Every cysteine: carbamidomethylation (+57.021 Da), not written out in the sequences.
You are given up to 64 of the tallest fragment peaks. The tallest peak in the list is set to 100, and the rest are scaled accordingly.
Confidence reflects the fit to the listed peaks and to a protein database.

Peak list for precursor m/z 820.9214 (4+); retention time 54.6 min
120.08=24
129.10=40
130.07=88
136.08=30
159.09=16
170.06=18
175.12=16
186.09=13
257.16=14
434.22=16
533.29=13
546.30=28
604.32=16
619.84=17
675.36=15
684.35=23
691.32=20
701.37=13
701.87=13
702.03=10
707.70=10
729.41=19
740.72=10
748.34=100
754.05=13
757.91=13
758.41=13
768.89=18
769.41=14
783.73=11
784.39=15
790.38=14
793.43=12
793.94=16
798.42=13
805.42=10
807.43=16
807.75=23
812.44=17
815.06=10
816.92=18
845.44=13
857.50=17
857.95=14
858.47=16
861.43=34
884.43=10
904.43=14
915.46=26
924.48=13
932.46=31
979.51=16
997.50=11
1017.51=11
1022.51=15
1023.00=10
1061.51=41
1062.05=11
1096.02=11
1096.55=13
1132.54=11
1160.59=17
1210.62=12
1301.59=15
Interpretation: KGAPVVASFPHFYLAEDKYVEAIGGM[Oxidation]SPQR
Match confidence: 99%
Modifications: oxidation on M26; Calculated mass: 3279.6387 Da; Matched intensity: 49%; Observed mass: 3279.656 Da
Peak annotations:
y(7) 748.34
y(10) 1061.51
y(8) 861.43
y(9) 932.46
immonium Y 136.08
b(11)^2 546.30
b(17)^2 915.46
b(3)-H2O^2 120.08
y(7)-CH4SO 684.35
y(6) 691.32
b(12)^2 619.84
y(11) 1160.59
b(9) 857.50
b(22)^3 807.43
b(18)^2 979.51
y(1) 175.12
b(16)^2 857.95
b(3) 257.16
b(13)^2 isotope 701.87
b(14)^2 isotope 758.41
b(14)^2 757.91
b(13)^2 701.37
b(22)^2 1210.62
b(15)^2 793.43
b(21)^3 783.73
b(20)^3 740.72
b(19)^3 707.70

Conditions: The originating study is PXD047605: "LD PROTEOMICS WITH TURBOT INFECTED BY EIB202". Material from Scophthalmus maximus was analysed. Proteolysis was carried out with trypsin. Instrument used: Q Exactive HF. Fragmentation used: HCD.